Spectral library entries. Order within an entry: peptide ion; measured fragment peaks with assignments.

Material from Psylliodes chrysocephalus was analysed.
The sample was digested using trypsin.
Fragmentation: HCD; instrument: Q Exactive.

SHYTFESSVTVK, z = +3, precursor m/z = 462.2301
102.055 377 immonium E
110.072 65 immonium H
120.081 999 immonium F
129.102 165 y1-H2O
130.050 72
130.086 101 y1-NH3
136.076 92 immonium Y
147.076 51 int(SS-CO)
147.113 309 y1
159.113 66
169.134 133
173.129 31 int(VT-CO)
175.072 29 int(SS)
197.128 53
201.123 180 int(VT)
225.098 372 b2
229.118 98
231.112 57
233.165 227
244.615 125
246.180 125 y2
258.146 31
261.160 130
284.163 64
304.644 96
339.167 54
341.218 27
347.229 283 y3
357.175 134
363.177 82
370.208 32
375.188 60 int(SSVT)
388.161 230 b3
388.254 66
399.237 125
399.739 196
411.229 32
430.173 83
438.270 70
446.297 150 y4
471.199 255 b4-H2O
489.209 381 b4
498.301 167
503.283 64
533.329 210 y5
562.259 51
563.267 80
567.322 106
585.337 166
602.350 254 y6-H2O
608.279 34 a5
618.263 185 b5-H2O
620.363 428 y6
636.276 124 b5
661.336 59
662.338 147
694.378 102
701.419 108
731.395 138 y7-H2O
749.403 111 y7
765.319 57 b6
798.471 99
809.417 110
823.417 28
Probability: 99%

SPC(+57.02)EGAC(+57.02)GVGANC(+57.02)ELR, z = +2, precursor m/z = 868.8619
129.102 140
133.043 417 immonium C(cam)
157.097 325 a2
175.118 271 y1
185.092 136 b2
236.103 73
258.090 79 int(PC(+57.02))
278.153 199
288.202 231 y2
290.080 63 int(C(+57.02)E)
301.189 66
315.164 54
331.139 61
345.123 226 b3
347.101 68 int(C(+57.02)EG)
349.150 199
383.157 121
387.132 82 int(PC(+57.02)E)
389.184 144
407.195 79
434.238 83
444.151 53 int(PC(+57.02)EG)
446.166 56
462.236 84
474.168 329 b4
515.197 61
520.277 52
531.184 151 b5
546.251 120
556.229 45
557.763 47
563.286 46
574.240 77
577.276 185 y4
584.210 185 b6-H2O
591.279 216
602.223 199 b6
619.250 62
641.397 62
654.430 157
691.319 187 y5
722.324 55
723.450 180
731.331 74
762.361 148 y6
804.420 144
819.382 999 y7
825.343 364 y15^2+
850.403 53
851.394 65
859.860 137 p-H2O^2+
860.354 284 p-NH3^2+
900.346 52 b9-H2O
918.319 52
918.462 61
975.465 630 y9
977.445 56
1114.499 132
1135.493 745 y10
1206.538 299 y11
1263.553 743 y12
1392.598 342 y13
1552.628 228 y14
1577.148 59
Probability: 99%

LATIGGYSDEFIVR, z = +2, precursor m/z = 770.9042
110.072 106
120.081 369 immonium F
129.102 171
136.076 217 immonium Y
143.118 62
147.113 125
157.134 126 a2
169.133 124
175.119 148 y1
185.129 252 b2
187.144 440 int(TI-CO)
193.097 129
197.128 91 int(TI-H2O)
201.123 61
213.088 120
215.139 192 int(TI)
219.150 153
228.135 56 int(IGG)
231.116 66
233.165 95
242.150 56
244.165 248
247.144 128
258.144 69
261.160 75
268.166 333 b3-H2O
276.154 61
286.176 347 b3
288.203 62
315.203 88
349.151 67
353.255 112
378.166 243
381.178 79
381.250 60 b4-H2O
428.261 110
467.174 66
495.165 66
541.230 71
613.343 92
638.823 93
649.840 74
663.383 102 y5
678.344 55
687.352 513
709.376 87
728.373 66
729.416 76
778.412 60 y6
799.402 90
802.451 68
865.444 206 y7
892.477 59
900.449 90
965.505 170
1028.506 110 y8
1031.492 54
1085.523 268 y9
1142.548 999 y10
1255.632 151 y11
1276.640 87
1293.585 57
1356.666 74
1373.689 57
Probability: 99%